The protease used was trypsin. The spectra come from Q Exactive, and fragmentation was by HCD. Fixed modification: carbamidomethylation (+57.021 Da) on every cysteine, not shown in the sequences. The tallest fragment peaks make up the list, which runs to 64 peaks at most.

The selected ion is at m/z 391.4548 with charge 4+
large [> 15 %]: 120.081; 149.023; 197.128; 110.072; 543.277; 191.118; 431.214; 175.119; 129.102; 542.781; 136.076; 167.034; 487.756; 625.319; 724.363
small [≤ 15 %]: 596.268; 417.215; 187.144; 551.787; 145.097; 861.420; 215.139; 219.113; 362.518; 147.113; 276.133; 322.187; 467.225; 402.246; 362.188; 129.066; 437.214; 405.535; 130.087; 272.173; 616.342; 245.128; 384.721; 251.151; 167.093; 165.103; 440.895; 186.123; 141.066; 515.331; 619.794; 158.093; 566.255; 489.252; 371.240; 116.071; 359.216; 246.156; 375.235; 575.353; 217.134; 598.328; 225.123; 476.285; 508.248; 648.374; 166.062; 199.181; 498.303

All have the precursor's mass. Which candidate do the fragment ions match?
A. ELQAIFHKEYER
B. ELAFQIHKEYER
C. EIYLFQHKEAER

(B)

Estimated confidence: near certain, 99%
Peak labels: immonium H (110.072), immonium F (120.081), immonium Y (136.076), y1-NH3 (158.093), y1 (175.119), internal-AF-CO (191.118), a2 (215.139), internal-AF (219.113), b2-H2O (225.123), internal-IH (251.151), internal-FQ (276.133), y9 3+ (417.215), y6 2+ (431.214), y10 3+ (440.895), y3 (467.225), y7 2+ (487.756), y8-H2O 2+ (542.781), y8-NH3 2+ (543.277), y8 2+ (551.787), y4 (596.268), y9 2+ (625.319), y5 (724.363), y6 (861.420)